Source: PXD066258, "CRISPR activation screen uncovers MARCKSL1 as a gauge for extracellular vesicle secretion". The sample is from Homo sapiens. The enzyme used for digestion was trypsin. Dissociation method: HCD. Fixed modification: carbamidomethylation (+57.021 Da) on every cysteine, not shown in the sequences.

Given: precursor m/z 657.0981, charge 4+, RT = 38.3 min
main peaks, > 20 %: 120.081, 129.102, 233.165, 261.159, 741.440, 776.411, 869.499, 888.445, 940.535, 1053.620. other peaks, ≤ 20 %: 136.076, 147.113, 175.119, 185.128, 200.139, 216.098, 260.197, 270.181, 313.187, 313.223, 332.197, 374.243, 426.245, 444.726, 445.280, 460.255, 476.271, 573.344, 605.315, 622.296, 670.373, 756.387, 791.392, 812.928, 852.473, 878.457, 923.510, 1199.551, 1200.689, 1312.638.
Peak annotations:
- y1 +K, 147.11
- y2 +L, 260.20
- y4 +SE, 476.27
- y5 +E, 605.32
- y6 +W, 791.39
- y7 +P, 888.45
- y7 2+, 444.73
- b2 +AK, 200.14
- b3 +I, 313.22
- b13 2+, 756.39
- b14 2+ +I, 812.93
- y1-H2O, 129.10
- imm(F), 120.08
- imm(Y), 136.08
Putative IDs:
* AKIPLGFYYGHTYILPWESELK (90%)
PTMs: none
Formula: C129H185N27O32
Precursor mass error: -1.8 ppm
Intensity explained: 26%
Species: Homo sapiens
Order not fixed by the main ion series: A1-K2, P4-Y13, S19-E20